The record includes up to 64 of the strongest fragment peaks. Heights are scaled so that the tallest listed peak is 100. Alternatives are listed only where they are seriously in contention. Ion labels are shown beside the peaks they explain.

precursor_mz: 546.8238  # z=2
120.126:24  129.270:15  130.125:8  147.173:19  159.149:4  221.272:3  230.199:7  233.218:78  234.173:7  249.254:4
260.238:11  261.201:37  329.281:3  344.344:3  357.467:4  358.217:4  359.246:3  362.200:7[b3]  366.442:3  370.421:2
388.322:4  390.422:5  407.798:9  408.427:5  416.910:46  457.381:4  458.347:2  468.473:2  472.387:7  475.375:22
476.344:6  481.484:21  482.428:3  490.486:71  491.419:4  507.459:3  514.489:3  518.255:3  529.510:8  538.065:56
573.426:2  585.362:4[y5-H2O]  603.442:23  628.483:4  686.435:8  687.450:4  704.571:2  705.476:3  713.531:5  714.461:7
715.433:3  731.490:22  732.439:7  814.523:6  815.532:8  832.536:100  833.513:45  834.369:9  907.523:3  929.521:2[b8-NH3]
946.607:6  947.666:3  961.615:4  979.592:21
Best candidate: IFTQKSQLK (possible, 60%)
Measured neutral mass: 1091.633 Da

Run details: Tandem mass spectra were obtained by HCD. The sample consists of synthetic peptides.